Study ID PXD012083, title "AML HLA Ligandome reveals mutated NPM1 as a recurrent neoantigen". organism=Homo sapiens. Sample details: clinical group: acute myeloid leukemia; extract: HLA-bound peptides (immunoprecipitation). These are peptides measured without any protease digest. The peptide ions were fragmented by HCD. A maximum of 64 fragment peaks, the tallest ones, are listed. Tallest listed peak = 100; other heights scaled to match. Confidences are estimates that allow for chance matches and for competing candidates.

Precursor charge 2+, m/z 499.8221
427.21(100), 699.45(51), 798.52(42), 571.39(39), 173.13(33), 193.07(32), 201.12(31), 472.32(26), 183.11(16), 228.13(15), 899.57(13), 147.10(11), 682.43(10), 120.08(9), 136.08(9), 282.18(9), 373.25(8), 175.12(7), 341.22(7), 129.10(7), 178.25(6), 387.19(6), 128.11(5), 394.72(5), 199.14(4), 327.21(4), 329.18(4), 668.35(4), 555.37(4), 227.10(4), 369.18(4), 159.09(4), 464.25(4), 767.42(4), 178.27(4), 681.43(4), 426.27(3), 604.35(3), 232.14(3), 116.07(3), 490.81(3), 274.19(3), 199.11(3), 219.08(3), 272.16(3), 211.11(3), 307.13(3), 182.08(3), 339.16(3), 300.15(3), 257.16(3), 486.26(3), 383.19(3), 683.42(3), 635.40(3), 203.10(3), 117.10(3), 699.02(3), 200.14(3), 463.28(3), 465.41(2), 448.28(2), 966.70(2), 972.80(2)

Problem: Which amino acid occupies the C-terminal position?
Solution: Arginine, symbol R.

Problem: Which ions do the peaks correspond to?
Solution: 175.12: y1 | 274.19: y2 | 373.25: y3 | 472.32: y4 | 571.39: y5 | 699.45: y6 | 798.52: y7 | 899.57: y8 | 201.12: b2 | 257.16: y2-NH3 | 682.43: y6-NH3 | 183.11: b2-H2O | 282.18: b3-H2O | 173.13: a2 | 199.14: internal-VV | 200.14: internal-VQ-CO | 228.13: internal-VQ | 327.21: internal-VQV | 329.18: internal-TVQ | 426.27: internal-VQVV

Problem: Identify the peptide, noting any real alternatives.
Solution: VTVQVVVVR
Assignment confidence: 99%